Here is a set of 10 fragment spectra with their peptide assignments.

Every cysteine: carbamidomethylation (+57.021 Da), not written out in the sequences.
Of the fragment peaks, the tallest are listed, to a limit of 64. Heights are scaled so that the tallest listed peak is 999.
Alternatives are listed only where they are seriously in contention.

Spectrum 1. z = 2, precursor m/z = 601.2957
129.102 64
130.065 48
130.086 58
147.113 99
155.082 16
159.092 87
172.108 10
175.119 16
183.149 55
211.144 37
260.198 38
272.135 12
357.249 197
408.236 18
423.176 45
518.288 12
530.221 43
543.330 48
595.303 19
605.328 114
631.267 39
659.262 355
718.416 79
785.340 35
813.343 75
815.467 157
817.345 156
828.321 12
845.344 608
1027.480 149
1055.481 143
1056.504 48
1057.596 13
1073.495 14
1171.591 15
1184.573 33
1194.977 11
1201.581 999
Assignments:
y1: 147.113
y2: 260.198
y3: 357.249
y4: 543.330
b2: 272.135
b4: 530.221
b5: 659.262
b6: 845.344
b6^2+: 423.176
b8: 1055.481
y1-18: 129.102
y1-17: 130.086
y8-18: 1027.480
b6-17: 828.321
a5: 631.267
a6: 817.345
parent: 1201.581
internal-PL-28: 183.149
internal-PL: 211.144
W immonium: 159.092
Assignment: RDEEEWPLK
Match probability: 0.99
Neutral mass: 1200.577 Da

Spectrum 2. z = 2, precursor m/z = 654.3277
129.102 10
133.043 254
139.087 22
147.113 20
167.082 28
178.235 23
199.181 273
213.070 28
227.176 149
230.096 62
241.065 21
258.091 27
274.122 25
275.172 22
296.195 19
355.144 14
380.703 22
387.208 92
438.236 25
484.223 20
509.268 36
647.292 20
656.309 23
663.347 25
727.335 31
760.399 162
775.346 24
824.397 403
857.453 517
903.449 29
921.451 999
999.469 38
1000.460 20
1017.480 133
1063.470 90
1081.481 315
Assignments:
y1: 147.113
y3: 275.172
y4: 438.236
y5: 509.268
y6: 656.309
y7: 727.335
y8: 824.397
y9: 921.451
y10: 1081.481
b2: 227.176
b3: 387.208
y1-18: 129.102
y7-64: 663.347
y8-64: 760.399
y9-64: 857.453
y10-64: 1017.480
a2: 199.181
internal-CP-28: 230.096
internal-CP: 258.091
internal-IC: 274.122
internal-CPP: 355.144
internal-PPAM(+15.99)A: 484.223
C(cam) immonium: 133.043
Assignment: IICPPAM(+15.99)AYGAK
Match probability: 0.99
Neutral mass: 1306.641 Da

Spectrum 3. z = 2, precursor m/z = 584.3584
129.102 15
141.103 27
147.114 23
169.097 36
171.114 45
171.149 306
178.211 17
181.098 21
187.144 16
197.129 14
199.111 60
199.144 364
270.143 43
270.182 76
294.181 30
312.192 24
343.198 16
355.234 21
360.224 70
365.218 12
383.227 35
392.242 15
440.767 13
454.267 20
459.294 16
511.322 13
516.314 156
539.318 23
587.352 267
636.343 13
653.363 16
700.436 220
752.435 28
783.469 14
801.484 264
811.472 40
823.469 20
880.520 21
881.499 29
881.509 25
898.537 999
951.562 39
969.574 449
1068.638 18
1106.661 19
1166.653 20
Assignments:
y1: 147.114
y3: 360.224
y4: 459.294
y5: 516.314
y6: 587.352
y6^2+: 294.181
y7: 700.436
y8: 801.484
y9: 898.537
y10: 969.574
y11: 1068.638
b2: 199.144
b3: 270.182
y1-18: 129.102
y3-17: 343.198
y8-18: 783.469
y8-18^2+: 392.242
y9-18: 880.520
y9-17: 881.509
y9-18^2+: 440.767
y10-18: 951.562
a2: 171.149
internal-AP-28: 141.103
internal-AP: 169.097
internal-VA: 171.114
internal-APT: 270.143
internal-PTL: 312.192
internal-APTL: 383.227
internal-PTLAGV: 539.318
Assignment: VVAPTLAGVNVK
Match probability: 0.99
Neutral mass: 1166.702 Da

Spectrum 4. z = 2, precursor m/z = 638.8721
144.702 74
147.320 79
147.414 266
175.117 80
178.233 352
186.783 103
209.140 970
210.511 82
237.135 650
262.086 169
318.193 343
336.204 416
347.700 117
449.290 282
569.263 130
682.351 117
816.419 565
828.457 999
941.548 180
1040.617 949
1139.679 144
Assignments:
y7: 828.457
y8: 941.548
y9: 1040.617
y10: 1139.679
b2: 237.135
b3: 336.204
b4: 449.290
b3-18: 318.193
a2: 209.140
internal-PQSQQI: 682.351
Assignment: HVVLPQSQQIK
Match probability: 0.90
Neutral mass: 1275.730 Da

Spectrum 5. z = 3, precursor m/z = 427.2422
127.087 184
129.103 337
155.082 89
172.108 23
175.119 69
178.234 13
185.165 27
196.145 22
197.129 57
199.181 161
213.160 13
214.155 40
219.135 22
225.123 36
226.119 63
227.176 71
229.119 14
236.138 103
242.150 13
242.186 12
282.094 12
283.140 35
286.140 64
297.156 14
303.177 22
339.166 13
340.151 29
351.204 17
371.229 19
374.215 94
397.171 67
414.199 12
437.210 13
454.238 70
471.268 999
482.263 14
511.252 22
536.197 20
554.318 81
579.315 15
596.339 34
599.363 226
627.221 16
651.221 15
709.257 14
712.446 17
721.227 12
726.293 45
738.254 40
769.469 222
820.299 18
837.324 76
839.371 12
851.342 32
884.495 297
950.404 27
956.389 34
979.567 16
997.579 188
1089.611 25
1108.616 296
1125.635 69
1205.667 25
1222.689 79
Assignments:
y1: 175.119
y2: 303.177
y3: 374.215
y4: 471.268
y4^2+: 236.138
y5: 599.363
y6: 712.446
y7: 769.469
y8: 884.495
y9: 997.579
y10: 1125.635
y11: 1222.689
b2: 155.082
b3: 283.140
b5: 511.252
y4-17: 454.238
y9-18: 979.567
y10-17: 1108.616
y10-18^2+: 554.318
y11-17: 1205.667
a2: 127.087
internal-QL-28: 214.155
internal-PQ: 226.119
internal-LD: 229.119
internal-QL: 242.150
internal-LK: 242.186
internal-LDG: 286.140
internal-PAQ: 297.156
internal-QLDG: 414.199
Assignment: GPQLDGLKPAQR
Match probability: 0.99
Neutral mass: 1278.705 Da

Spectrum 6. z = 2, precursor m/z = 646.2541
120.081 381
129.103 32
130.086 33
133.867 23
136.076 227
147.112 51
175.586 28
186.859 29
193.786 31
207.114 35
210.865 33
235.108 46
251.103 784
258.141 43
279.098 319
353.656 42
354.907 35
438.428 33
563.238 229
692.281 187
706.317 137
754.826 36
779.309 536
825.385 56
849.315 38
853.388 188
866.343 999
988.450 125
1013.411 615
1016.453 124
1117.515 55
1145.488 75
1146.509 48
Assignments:
y4: 563.238
y5: 692.281
y6: 779.309
y7: 866.343
y8: 1013.411
b2: 279.098
y7-17: 849.315
a2: 251.103
internal-FS-28: 207.114
internal-FS: 235.108
F immonium: 120.081
Y immonium: 136.076
Assignment: DYFSSENNCR
Match probability: 0.99
Neutral mass: 1290.494 Da

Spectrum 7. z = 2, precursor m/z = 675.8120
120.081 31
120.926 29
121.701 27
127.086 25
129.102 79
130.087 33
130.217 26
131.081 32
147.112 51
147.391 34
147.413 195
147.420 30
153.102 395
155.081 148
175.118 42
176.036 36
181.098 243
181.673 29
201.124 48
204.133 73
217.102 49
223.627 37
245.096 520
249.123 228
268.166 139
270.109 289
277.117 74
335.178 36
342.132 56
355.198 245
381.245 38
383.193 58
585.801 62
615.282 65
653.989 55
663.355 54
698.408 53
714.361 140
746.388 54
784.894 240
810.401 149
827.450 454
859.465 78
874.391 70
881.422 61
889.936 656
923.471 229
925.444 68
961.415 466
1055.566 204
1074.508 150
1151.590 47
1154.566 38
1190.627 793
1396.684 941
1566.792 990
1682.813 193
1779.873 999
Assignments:
y1: 175.118
y4: 615.282
y5: 714.361
y6: 874.391
y7: 961.415
y8: 1074.508
b2: 277.117
a2: 249.123
F immonium: 120.081
Assignment: EFISCVNYYR
Match probability: 0.90
Neutral mass: 1349.609 Da

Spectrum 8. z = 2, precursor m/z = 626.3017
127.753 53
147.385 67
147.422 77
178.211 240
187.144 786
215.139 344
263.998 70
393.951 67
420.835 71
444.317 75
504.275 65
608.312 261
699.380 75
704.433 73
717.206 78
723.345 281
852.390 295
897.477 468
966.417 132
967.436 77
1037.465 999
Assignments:
y6: 608.312
y7: 723.345
y8: 852.390
y9: 966.417
y10: 1037.465
b2: 215.139
a2: 187.144
Assignment: TLANEDASAGFR
Match probability: 0.90
Neutral mass: 1250.589 Da

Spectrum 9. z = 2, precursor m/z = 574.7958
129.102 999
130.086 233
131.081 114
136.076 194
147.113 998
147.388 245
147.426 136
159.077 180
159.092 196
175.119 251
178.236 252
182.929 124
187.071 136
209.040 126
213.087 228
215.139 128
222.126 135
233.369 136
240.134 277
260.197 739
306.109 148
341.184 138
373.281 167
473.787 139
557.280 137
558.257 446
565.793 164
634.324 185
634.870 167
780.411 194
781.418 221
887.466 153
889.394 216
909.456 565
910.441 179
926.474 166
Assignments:
y1: 147.113
y2: 260.197
y3: 373.281
y6: 780.411
y7: 909.456
b2: 240.134
b7: 889.394
y1-18: 129.102
y1-17: 130.086
b2-18: 222.126
a3: 341.184
parent-18^2+: 565.793
Y immonium: 136.076
Assignment: (-17.03)-QKEDEYLIK
Match probability: 0.99
Neutral mass: 1147.577 Da

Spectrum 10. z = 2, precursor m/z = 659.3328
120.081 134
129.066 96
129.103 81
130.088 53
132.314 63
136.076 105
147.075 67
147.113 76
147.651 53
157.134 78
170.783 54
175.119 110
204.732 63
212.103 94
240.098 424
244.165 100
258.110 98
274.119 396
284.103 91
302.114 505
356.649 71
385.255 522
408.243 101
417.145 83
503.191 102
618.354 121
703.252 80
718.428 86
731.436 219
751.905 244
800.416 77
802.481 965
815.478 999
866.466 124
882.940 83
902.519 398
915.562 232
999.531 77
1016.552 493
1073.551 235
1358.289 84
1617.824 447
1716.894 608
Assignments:
y1: 175.119
y3: 385.255
y6: 718.428
y7: 815.478
y7^2+: 408.243
y8: 902.519
y9: 1016.552
b2: 302.114
b4: 503.191
y9-17: 999.531
b2-18: 284.103
a2: 274.119
Y immonium: 136.076
Assignment: DWNSPYAVPLR
Match probability: 0.99
Neutral mass: 1316.651 Da

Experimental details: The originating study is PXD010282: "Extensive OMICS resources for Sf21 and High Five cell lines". Species listed for the study: Spodoptera frugiperda and Trichoplusia ni. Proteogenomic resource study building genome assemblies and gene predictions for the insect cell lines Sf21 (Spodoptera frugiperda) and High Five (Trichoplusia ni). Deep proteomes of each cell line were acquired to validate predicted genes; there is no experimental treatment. Digestion protease: trypsin. These are deconvoluted peaks, so an ion of higher charge, the precursor included, can appear at its 1+ m/z.